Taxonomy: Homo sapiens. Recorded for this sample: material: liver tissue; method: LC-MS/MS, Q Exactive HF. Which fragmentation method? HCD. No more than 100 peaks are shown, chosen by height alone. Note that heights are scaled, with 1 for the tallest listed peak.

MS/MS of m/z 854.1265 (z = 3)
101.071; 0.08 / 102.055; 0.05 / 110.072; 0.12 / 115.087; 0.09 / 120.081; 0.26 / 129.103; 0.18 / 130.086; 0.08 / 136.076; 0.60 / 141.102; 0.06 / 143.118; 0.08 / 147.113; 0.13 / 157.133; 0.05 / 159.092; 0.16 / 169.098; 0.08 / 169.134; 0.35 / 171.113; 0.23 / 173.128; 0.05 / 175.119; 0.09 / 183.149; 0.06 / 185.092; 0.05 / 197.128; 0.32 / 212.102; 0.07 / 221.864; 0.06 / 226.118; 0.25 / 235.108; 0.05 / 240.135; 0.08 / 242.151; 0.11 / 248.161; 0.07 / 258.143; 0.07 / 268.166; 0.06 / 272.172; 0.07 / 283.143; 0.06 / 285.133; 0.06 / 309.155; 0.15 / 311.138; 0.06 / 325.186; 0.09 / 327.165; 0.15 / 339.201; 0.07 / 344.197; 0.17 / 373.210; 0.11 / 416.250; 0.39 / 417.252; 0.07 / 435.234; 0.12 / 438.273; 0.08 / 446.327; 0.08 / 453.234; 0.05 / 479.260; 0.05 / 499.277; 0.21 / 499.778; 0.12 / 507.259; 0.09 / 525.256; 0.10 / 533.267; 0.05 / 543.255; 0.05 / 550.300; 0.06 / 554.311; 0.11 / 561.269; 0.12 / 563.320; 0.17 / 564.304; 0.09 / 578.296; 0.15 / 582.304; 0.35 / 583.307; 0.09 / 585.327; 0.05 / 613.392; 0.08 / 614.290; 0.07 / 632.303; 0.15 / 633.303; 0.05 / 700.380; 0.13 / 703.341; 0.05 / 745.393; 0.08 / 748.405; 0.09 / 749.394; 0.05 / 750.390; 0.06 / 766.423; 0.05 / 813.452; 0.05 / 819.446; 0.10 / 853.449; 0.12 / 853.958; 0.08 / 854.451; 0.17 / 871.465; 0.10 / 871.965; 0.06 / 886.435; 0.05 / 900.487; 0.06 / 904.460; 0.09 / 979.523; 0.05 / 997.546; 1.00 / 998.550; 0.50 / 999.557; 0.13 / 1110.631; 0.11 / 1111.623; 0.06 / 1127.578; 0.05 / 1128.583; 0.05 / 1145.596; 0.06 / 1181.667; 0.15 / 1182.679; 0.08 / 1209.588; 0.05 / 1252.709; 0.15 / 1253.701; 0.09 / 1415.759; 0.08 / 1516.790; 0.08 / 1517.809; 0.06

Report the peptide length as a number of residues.
24 residues.

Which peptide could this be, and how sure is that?
LGAPVFYAPQTYAAIPSLHFPATK (99%)

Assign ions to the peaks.
y1 147.113 | y2 248.161 | y4 416.250 | y5 563.320 | y6 700.380 | y7 813.452 | y8 900.487 | y9 997.546 | y9++ 499.277 | y10 1110.631 | y11 1181.667 | y12 1252.709 | y13 1415.759 | y14 1516.790 | y16++ 871.465 | b2 171.113 | b3 242.151 | b4 339.201 | b5 438.273 | b7 748.405 | b8 819.446 | b11 1145.596 | y1-H2O 129.103 | y1-NH3 130.086 | y9-H2O 979.523 | y14-NH3++ 750.390 | b11-H2O 1127.578 | a2 143.118 | int(AP-CO) 141.102 | int(AP) 169.098 | int(PV-CO) 169.134 | int(PS) 185.092 | int(PV) 197.128 | int(PQ) 226.118 | int(YA) 235.108 | int(APV) 268.166 | int(FY-CO) 283.143 | int(HF) 285.133 | int(PQT-H2O) 309.155 | int(FY) 311.138 | int(GAPV) 325.186 | int(PQT) 327.165 | int(PVF) 344.197 | int(PSLH) 435.234 | int(PVFY) 507.259 | int(PQTYA) 561.269 | int(PVFYA) 578.296 | int(PSLHF) 582.304 | int(PQTYAA) 632.303 | imm Q 101.071 | imm H 110.072 | imm F 120.081 | imm Y 136.076 | y4 13C 417.252 | y9++ 13C 499.778 | int(PSLHF) 13C 583.307 | int(PQTYAA) 13C 633.303 | y16++ 13C 871.965 | y9 13C 998.550 | y9 13C2 999.557 | b11-H2O 13C 1128.583 | y11 13C 1182.679

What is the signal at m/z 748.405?
Peak m/z 748.405 -> b7: the first 7 residues (LGAPVFY), charge 1+.

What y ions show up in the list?
y1, y2, y4, y5, y6, y7, y8, y9, y10, y11, y12, y13, y14 and y16.